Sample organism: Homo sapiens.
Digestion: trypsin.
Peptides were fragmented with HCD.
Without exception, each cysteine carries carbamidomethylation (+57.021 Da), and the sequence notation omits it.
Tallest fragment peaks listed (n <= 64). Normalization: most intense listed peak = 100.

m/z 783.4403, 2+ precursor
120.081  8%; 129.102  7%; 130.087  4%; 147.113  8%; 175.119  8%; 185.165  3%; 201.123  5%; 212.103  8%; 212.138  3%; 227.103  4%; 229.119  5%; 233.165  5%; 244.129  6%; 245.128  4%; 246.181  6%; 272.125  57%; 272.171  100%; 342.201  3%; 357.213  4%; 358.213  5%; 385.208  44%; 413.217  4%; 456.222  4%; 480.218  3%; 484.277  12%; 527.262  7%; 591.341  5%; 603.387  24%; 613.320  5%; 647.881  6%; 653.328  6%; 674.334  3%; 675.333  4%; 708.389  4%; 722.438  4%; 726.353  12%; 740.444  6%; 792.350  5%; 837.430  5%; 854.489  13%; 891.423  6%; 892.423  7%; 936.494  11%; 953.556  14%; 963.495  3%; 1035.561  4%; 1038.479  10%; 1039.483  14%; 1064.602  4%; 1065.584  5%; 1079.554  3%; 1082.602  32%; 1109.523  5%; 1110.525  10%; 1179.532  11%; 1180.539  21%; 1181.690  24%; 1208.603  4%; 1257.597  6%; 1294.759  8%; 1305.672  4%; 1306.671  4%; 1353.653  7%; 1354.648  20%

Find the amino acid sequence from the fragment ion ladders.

For the precursor at m/z 783.4403 in charge state 2+, the neutral mass is 1564.866 Da.

The y series goes from the C-terminus, and its starting value is water plus a proton (19.018):
y1 147.113: +128.095 = K
y2 246.181: +99.068 = V
y ion 603.387: +357.206 = unidentified residues
y ion 740.444: +137.057 = H
y ion 854.489: +114.045 = N
y ion 953.556: +99.067 = V
y ion 1082.602: +129.046 = E
y ion 1294.759: +212.157 = a gap consistent with L/I + V
Gap between the last y ion and the whole peptide (MH+): 271.11 = a gap consistent with D + R

b series, N-terminal end first, starting from the mass of a proton (1.007):
b2 272.125: +271.118 = a gap consistent with D + R
b3 385.208: +113.083 = L/I
b4 484.277: +99.069 = V
b5 613.320: +129.043 = E
b ion 963.495: +350.175 = unidentified residues

Partial sequence: {271.118}LVEVNH{357.206}VK. L stands for leucine or isoleucine, which have the same mass.

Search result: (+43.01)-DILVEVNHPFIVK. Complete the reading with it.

- (+43.01)-DI: calculated 271.117, observed 271.118
- PFI: calculated 357.205, observed 357.206
Total: 1564.861 Da calculated, 1564.866 Da from the precursor.

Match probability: 99%
Peak annotations:
  147.113 y1
  246.181 y2
  603.387 y5
  740.444 y6
  854.489 y7
  953.556 y8
  1082.602 y9
  591.341 y10^2
  1294.759 y11
  647.881 y11^2
  272.125 b2
  385.208 b3
  484.277 b4
  613.320 b5
  963.495 b8
  129.102 y1-H2O
  130.087 y1-NH3
  1064.602 y9-H2O
  1065.584 y9-NH3
  244.129 a2
  357.213 a3
  201.123 internal-VE-CO
  229.119 internal-VE
  245.128 internal-PF
  342.201 internal-LVE
  358.213 internal-PFI
  480.218 internal-EVNH
  120.081 imm. F